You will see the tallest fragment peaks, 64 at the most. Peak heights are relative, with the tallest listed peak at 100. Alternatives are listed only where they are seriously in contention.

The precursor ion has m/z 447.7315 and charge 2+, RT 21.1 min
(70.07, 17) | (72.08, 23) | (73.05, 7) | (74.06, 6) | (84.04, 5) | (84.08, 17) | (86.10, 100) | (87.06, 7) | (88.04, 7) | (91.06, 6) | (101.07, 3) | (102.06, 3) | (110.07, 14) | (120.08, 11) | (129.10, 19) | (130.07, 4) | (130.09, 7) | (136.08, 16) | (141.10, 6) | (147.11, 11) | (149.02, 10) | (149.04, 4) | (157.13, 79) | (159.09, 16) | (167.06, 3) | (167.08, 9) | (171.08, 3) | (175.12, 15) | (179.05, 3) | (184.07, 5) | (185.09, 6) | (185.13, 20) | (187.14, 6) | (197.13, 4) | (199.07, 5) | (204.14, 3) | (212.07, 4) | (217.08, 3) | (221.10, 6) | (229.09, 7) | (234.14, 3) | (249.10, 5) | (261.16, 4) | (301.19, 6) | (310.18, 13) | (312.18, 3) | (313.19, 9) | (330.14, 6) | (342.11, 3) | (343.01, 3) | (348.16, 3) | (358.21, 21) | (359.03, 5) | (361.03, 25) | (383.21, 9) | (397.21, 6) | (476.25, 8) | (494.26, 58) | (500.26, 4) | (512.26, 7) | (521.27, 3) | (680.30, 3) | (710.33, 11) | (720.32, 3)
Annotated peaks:
m/z 147.11: y1
m/z 310.18: y2
m/z 397.21: y3
m/z 494.26: y4
m/z 710.33: y6
m/z 185.13: b2
m/z 129.10: y1-H2O
m/z 130.09: y1-NH3
m/z 476.25: y4-H2O
m/z 157.13: a2
m/z 167.08: int. PS-H2O
m/z 185.09: int. PS
m/z 199.07: int. TD-H2O
m/z 217.08: int. TD
m/z 330.14: int. PSY-H2O
m/z 348.16: int. PSY
m/z 70.07: imm. P
m/z 74.06: imm. T
m/z 84.08: imm. K-NH3
m/z 86.10: imm. L/I
m/z 88.04: imm. D
m/z 136.08: imm. Y
Sequences that fit:
#1 ALTDPSYK, probability 98%
PTMs: none
Calculated mass: 893.4494 Da
Intensity explained: 59%
Backbone bonds with an ion: 5 of 7
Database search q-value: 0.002
From protein: Multifunctional protein CAD (CAD, P27708)
Location: 39-46
Taxon: Homo sapiens
Stretches of unproven order: A1-L2, T3-D4

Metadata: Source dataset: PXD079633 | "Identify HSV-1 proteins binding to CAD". The sample is from Homo sapiens. Recorded for this sample: strain: HEK293T; material: cell lysate; genotype: overexpression of Flag-tagged CAD; treatment: HSV-1 infection. Digested with trypsin. Fragmentation by HCD; spectra measured on Q Exactive.